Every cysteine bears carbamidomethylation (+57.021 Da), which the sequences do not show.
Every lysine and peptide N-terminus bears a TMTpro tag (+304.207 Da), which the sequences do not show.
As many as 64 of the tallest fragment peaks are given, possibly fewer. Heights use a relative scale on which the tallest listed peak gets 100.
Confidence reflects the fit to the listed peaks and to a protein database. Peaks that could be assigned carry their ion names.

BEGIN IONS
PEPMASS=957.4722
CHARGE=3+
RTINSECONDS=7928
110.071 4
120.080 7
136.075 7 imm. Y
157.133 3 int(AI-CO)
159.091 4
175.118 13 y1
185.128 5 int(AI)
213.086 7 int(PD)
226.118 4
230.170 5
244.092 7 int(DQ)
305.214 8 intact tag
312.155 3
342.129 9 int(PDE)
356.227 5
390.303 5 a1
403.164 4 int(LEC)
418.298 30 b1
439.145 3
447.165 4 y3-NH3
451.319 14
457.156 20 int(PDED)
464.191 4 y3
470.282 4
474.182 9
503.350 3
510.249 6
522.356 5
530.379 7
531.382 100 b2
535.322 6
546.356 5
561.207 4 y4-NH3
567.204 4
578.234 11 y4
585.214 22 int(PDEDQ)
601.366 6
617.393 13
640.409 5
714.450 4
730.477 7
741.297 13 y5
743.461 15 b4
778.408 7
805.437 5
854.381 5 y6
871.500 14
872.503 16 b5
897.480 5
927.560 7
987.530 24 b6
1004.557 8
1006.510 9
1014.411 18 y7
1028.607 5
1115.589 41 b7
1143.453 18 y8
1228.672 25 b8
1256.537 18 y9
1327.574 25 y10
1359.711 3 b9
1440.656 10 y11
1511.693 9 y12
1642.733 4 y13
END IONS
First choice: IIPDEDQLMAIALECIYNCER, 0.99
Molecular formula: C117[13C]7H201N29[15N]2O40S3 | Mass error: -1.3 ppm | Residues whose order the peaks leave open: P3-D4, C19-E20

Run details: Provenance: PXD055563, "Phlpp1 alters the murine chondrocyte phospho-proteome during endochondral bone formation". Source species: Mus musculus. Sample details: material: chondrocytes; extract: total protein (unenriched); fraction: 03. For digestion, trypsin was used. Acquisition instrument: Orbitrap Fusion Lumos.